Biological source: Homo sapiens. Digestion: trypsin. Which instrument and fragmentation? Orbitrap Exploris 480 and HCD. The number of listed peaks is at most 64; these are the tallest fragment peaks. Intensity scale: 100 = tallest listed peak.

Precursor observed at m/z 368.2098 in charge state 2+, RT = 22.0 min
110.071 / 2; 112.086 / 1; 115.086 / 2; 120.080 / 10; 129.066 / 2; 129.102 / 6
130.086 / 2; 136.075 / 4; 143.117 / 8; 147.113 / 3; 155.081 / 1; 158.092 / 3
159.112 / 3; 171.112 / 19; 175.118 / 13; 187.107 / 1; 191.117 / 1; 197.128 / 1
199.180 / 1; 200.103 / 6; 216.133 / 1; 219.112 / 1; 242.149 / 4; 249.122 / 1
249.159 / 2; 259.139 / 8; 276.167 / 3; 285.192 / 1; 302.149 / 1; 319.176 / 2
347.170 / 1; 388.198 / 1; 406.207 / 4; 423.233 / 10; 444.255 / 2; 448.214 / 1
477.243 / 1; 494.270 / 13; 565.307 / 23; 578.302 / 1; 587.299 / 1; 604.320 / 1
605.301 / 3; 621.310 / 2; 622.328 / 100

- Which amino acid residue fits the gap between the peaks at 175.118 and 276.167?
  Delta = 101.049; match: threonine (T) (residue mass 101.048).

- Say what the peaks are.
  175.118 is y1 +R, 276.167 is y2 +T, 423.233 is y3 +F, 494.270 is y4 +A, 565.307 is y5 +A, 622.328 is y6 +G, 171.112 is b2 +IG, 242.149 is b3 +A, 158.092 is y1-NH3, 259.139 is y2-NH3, 406.207 is y3-NH3, 477.243 is y4-NH3, 604.320 is y6-H2O, 605.301 is y6-NH3, 143.117 is a2, 129.066 is internal-GA, 191.117 is internal-AF-CO, 200.103 is internal-GAA, 219.112 is internal-AF, 249.122 is internal-FT, 347.170 is internal-GAAF, 112.086 is immonium R-NH3, 120.080 is immonium F

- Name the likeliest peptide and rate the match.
  IGAAFTR
Estimated confidence: almost certain, 99%

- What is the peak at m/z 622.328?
  m/z 622.328 represents y6, namely the last 6 residues (GAAFTR), charge 1+.

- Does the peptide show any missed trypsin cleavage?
  No.